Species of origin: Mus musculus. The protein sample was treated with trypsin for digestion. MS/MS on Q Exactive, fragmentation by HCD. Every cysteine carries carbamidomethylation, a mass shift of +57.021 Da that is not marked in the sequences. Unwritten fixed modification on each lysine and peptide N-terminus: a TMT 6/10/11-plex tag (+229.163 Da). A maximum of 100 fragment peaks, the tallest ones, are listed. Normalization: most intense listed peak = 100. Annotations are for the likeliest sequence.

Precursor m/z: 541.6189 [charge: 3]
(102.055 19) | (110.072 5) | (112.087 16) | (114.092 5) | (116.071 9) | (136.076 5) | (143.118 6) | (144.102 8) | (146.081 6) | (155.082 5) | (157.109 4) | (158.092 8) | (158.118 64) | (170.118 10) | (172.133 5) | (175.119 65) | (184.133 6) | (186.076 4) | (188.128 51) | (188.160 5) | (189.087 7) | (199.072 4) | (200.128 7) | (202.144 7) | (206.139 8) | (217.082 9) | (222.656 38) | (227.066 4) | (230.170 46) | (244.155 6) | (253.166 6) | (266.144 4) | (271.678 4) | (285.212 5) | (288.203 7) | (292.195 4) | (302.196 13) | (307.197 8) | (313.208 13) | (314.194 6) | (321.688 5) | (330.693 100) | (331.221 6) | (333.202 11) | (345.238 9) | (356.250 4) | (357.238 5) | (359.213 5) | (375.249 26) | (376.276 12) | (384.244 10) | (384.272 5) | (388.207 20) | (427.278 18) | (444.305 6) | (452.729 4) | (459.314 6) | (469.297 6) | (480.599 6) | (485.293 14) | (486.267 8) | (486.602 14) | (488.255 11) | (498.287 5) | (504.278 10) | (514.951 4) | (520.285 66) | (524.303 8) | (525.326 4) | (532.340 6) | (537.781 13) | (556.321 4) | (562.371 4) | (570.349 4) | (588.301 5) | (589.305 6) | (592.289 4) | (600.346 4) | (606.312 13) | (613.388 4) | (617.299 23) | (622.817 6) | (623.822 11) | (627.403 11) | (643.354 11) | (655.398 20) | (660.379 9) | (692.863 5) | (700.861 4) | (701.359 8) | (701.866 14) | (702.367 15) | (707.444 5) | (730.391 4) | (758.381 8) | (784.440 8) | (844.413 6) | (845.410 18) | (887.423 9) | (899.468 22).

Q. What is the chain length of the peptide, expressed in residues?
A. 12 residues in total.

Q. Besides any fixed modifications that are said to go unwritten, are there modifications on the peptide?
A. Yes. Present: oxidation on M1.

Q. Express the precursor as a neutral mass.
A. 1621.835 Da, from (m/z − 1.00728) × 3.

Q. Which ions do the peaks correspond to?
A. y1+ 175.119; y2+ 331.221; y3+ 444.305; y3++ 222.656; y5+ 660.379; y5++ 330.693; y6++ 388.207; y7++ 452.729; y9++ 537.781; y10++ 588.301; y11++ 623.822; b4+ 606.312; y1-H2O+ 157.109; y1-NH3+ 158.092; y2-H2O+ 313.208; y2-NH3+ 314.194; y3-NH3+ 427.278; y4-NH3+ 556.321; y5-NH3+ 643.354; y5-H2O++ 321.688; y6-NH3+ 758.381; y7-NH3+ 887.423; b2-CH4SO+ 384.244; b3-CH4SO+ 485.293; b5-CH4SO+ 655.398; b6-CH4SO+ 784.440; b7-CH4SO+ 899.468; p-CH4SO+++ 520.285; SELR internal 486.267; imm(E) 102.055; imm(R-NH3) 112.087; intact tag 230.170

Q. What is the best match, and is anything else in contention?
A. M[+15.9949]ATGIEDSELRR
Probability: 99%

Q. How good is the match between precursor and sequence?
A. Against the calculated m/z of 541.6172, the error is +3.2 ppm.

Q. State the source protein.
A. Cullin-4A (Cul4a, Q3TCH7), residues 615 to 626.